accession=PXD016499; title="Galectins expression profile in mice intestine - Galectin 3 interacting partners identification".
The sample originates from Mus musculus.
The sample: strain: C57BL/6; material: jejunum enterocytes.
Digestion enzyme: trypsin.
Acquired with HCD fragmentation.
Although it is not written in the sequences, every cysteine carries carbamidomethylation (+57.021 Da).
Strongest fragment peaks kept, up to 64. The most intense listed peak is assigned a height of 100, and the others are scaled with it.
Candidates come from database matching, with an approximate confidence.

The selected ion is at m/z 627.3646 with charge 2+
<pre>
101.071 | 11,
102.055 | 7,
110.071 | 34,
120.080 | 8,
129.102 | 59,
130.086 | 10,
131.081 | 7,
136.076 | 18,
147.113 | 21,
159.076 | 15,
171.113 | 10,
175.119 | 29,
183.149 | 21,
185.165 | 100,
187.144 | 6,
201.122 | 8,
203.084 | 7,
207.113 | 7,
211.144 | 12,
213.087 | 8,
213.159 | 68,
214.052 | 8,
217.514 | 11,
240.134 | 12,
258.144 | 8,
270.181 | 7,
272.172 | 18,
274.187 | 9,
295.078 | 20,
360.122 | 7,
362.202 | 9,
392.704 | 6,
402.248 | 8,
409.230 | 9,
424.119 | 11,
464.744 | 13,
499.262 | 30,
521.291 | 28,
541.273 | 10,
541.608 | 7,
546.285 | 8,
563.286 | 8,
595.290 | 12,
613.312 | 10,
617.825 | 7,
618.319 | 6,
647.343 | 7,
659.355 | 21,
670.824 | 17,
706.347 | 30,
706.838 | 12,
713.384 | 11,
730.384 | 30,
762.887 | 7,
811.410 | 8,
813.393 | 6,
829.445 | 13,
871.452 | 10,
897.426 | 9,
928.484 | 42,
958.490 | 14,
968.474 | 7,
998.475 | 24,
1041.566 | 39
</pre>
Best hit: IVLGGTTIHNTK
Confidence in the match: secure, 99%
Modifications: none | Chemical formula: C55H96N16O17 | Mass error: +0.6 ppm | Explained intensity: 44% | Species: Mus musculus | Measured neutral mass: 1252.715 Da | Order taken from the database: I1-V2, G4-I8, N10-T11
What each peak is:
<pre>
101.071 | 11 ?,
102.055 | 7 ?,
110.071 | 34 imm(H),
120.080 | 8 ?,
129.102 | 59 y1-H2O,
130.086 | 10 y1-NH3,
131.081 | 7 ?,
136.076 | 18 ?,
147.113 | 21 y1,
159.076 | 15 ?,
171.113 | 10 ?,
175.119 | 29 ?,
183.149 | 21 ?,
185.165 | 100 a2,
187.144 | 6 ?,
201.122 | 8 ?,
203.084 | 7 ?,
207.113 | 7 ?,
211.144 | 12 ?,
213.087 | 8 ?,
213.159 | 68 b2,
214.052 | 8 ?,
217.514 | 11 ?,
240.134 | 12 ?,
258.144 | 8 ?,
270.181 | 7 internal VLG,
272.172 | 18 ?,
274.187 | 9 ?,
295.078 | 20 ?,
360.122 | 7 ?,
362.202 | 9 y3,
392.704 | 6 ?,
402.248 | 8 ?,
409.230 | 9 ?,
424.119 | 11 ?,
464.744 | 13 y9^2,
499.262 | 30 y4,
521.291 | 28 y10^2,
541.273 | 10 ?,
541.608 | 7 ?,
546.285 | 8 ?,
563.286 | 8 ?,
595.290 | 12 ?,
613.312 | 10 ?,
617.825 | 7 ?,
618.319 | 6 ?,
647.343 | 7 ?,
659.355 | 21 ?,
670.824 | 17 ?,
706.347 | 30 ?,
706.838 | 12 ?,
713.384 | 11 ?,
730.384 | 30 ?,
762.887 | 7 ?,
811.410 | 8 ?,
813.393 | 6 ?,
829.445 | 13 ?,
871.452 | 10 ?,
897.426 | 9 ?,
928.484 | 42 y9,
958.490 | 14 ?,
968.474 | 7 ?,
998.475 | 24 ?,
1041.566 | 39 y10
</pre>